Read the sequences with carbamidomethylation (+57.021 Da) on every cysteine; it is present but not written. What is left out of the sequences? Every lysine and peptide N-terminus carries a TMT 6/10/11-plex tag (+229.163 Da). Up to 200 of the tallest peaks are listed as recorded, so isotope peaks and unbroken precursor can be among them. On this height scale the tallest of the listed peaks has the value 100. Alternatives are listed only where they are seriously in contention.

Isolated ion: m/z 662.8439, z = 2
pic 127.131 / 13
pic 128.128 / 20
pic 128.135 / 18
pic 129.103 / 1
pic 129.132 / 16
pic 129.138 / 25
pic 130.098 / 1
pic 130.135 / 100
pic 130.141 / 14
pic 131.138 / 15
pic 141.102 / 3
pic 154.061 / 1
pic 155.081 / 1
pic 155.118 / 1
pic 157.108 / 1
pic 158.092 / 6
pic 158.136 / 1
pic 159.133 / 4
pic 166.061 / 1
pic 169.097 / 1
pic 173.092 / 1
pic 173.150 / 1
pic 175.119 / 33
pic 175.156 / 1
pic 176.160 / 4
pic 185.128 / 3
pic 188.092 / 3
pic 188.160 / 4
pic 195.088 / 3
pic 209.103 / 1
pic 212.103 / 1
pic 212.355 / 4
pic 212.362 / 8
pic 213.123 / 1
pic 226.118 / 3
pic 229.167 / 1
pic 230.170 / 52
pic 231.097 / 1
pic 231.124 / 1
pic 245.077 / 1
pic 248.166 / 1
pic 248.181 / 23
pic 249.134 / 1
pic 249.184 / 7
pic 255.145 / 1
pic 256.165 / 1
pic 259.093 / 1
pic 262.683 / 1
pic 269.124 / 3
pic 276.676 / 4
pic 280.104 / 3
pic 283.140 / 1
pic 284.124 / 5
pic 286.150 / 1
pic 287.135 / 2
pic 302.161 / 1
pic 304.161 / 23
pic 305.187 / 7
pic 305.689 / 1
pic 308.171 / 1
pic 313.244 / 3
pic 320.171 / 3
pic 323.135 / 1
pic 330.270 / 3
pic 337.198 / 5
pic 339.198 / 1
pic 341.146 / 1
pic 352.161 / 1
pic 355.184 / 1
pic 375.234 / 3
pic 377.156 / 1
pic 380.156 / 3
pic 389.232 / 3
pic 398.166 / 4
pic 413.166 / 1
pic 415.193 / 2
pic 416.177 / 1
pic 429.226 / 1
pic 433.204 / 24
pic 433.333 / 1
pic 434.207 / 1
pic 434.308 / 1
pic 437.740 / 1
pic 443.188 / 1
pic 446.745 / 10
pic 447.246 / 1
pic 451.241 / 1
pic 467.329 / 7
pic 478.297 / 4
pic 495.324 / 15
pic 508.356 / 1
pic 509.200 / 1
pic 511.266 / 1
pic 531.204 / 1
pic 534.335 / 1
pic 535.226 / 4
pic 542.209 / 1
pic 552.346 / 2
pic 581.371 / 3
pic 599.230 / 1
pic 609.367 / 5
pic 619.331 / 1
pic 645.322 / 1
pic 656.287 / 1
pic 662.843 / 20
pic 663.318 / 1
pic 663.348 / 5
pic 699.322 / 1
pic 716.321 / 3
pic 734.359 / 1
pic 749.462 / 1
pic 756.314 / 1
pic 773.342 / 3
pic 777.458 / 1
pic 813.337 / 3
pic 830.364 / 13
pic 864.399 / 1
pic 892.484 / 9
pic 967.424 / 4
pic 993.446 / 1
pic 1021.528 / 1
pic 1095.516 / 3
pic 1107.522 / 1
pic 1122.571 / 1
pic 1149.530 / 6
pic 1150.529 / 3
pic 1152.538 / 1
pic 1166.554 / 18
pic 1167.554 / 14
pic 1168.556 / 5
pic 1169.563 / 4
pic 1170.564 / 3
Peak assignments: y1+ 175.119 | y2+ 304.161 | y3+ 433.204 | b6+ 892.484 | b6++ 446.745 | b7+ 1021.528 | b7++ 511.266 | y1-H2O+ 157.108 | y1-NH3+ 158.092 | y2-H2O+ 286.150 | y2-NH3+ 287.135 | y3-H2O+ 415.193 | y3-NH3+ 416.177 | b6-H2O++ 437.740 | precursor++ 662.843 | cleaved tag 230.170 | reporter 127.131 | reporter 128.128 | reporter 128.135 | reporter 129.132 | reporter 129.138 | reporter 130.135 | reporter 130.141 | reporter 131.138 | y3+ iso1 434.207 | b6++ iso1 447.246 | precursor++ iso1 663.348
Proposed sequence: HPNSVQEER - 80%
Neutral mass: 1323.673 Da

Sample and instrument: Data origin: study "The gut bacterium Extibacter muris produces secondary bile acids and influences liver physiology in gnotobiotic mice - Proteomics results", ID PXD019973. The sample comes from Mus musculus. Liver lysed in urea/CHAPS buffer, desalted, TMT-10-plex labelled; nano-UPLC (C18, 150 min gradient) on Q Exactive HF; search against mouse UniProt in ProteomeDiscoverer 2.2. Experimental condition: material: liver. Proteolysis: trypsin. Instrument = Q Exactive HF.